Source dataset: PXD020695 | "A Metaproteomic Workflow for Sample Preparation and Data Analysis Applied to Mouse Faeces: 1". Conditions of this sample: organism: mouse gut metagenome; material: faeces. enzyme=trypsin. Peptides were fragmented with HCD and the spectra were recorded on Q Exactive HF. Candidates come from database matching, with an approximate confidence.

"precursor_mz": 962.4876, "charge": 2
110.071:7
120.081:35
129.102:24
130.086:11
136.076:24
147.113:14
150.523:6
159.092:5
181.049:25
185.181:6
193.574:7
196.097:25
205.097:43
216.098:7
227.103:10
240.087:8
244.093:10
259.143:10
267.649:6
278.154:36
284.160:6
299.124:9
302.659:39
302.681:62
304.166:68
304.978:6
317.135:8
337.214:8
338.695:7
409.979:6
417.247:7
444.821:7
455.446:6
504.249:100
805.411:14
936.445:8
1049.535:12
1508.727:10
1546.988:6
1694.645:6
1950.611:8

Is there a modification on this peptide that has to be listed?
None to report.

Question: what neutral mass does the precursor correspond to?
1922.961 Da, found by subtracting 1.00728 from the m/z and multiplying the difference by 2.

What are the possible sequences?
FGVINTNELMTSLPEMK (99%)

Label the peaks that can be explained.
504.25,y4+
304.17,b3+
205.10,b2+
278.15,y2+
120.08,imm. F
129.10,y1-H2O+
805.41,y7+
147.11,y1+
1049.54,y9+
130.09,y1-NH3+
227.10,int. PE
244.09,int. NE
936.45,y8+
417.25,b4+
216.10,int. NT

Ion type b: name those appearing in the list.
b2, b3 and b4.

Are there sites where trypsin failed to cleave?
Missed sites: 0.